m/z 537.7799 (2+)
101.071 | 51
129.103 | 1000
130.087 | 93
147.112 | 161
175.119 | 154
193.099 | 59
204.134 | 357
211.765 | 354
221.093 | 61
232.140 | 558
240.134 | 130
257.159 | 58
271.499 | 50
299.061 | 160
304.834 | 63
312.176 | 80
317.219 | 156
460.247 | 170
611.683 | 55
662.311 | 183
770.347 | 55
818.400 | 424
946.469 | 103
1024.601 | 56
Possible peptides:
  KQGVSDLDGR - very high, 99%
Theoretical neutral mass: 1073.5465 Da; Mass error: -1.2 ppm; Share of listed intensity explained: 40%; Bond coverage: 6 of 9; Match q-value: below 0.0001; Protein match: Surfactin synthase subunit 3 (srfAC, Q08787); Residues: 1151-1160; Taxon: Bacillus subtilis; Neutral mass: 1073.545 Da; Residues whose order the peaks leave open: G3-V4, S5-D6, L7-D8
Annotated peaks: 101.071 immonium Q; 175.119 y1; 232.140 y2; 240.134 b2-17; 257.159 b2; 460.247 y4; 662.311 y6; 818.400 y8; 946.469 y9

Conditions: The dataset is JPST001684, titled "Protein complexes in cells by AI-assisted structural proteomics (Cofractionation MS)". Organism of origin: Bacillus subtilis subsp. subtilis str. 168. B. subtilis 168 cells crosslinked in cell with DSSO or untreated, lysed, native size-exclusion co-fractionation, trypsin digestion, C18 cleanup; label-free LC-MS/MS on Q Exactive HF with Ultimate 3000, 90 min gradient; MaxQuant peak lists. The sample: strain: 168. Digestion: trypsin.